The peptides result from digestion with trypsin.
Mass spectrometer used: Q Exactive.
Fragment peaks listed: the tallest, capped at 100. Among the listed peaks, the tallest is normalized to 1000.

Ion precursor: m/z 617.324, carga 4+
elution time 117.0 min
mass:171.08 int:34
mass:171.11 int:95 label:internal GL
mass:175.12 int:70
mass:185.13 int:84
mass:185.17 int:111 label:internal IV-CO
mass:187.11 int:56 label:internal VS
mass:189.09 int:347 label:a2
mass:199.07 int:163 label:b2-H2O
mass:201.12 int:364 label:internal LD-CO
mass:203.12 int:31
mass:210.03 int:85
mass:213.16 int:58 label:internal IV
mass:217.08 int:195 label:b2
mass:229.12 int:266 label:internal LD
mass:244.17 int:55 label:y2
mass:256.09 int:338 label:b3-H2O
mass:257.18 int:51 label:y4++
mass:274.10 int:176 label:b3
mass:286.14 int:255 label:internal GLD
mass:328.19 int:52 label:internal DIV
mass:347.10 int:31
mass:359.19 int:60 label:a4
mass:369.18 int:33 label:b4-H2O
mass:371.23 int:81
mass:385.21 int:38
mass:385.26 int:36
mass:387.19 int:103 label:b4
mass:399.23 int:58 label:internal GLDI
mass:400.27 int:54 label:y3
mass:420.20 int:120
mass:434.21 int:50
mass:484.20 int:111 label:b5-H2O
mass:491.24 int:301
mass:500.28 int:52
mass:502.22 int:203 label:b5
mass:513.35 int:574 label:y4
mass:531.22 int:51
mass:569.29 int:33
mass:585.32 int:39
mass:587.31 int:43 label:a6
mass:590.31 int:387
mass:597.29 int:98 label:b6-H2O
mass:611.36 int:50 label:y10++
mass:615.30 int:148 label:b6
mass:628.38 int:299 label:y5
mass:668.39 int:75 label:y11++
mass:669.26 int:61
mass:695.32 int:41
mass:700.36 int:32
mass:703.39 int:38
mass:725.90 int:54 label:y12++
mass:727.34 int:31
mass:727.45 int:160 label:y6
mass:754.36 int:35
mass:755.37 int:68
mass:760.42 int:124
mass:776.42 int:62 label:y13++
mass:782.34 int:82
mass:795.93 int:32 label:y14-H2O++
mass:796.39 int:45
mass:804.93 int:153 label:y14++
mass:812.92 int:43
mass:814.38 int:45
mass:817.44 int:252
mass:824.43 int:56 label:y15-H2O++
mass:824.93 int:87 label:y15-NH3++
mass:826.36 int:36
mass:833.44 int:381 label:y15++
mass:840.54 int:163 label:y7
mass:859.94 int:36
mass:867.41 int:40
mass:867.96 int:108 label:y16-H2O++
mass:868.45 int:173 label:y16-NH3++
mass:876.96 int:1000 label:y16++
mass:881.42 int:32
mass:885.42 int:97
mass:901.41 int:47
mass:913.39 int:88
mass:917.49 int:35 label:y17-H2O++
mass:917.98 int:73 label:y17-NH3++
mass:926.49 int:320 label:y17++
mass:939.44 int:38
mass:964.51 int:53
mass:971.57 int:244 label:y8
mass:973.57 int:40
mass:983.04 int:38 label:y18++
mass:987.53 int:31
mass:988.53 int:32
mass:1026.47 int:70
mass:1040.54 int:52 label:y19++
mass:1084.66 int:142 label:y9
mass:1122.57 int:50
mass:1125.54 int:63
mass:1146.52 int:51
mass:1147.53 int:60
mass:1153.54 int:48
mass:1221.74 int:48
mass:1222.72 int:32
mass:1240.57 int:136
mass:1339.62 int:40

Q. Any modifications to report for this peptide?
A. Modifications to report: none.

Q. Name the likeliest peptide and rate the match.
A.
1) DTGLDIVSGGTDNHLMLVDLRPK (very strong, 99%)

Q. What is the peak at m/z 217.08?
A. m/z 217.08 represents b2, namely the first 2 residues (DT), charge 1+.

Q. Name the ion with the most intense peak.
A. You are looking at y16++ at m/z 876.96, which corresponds to the last 16 residues (SGGTDNHLMLVDLRPK), charge 2+.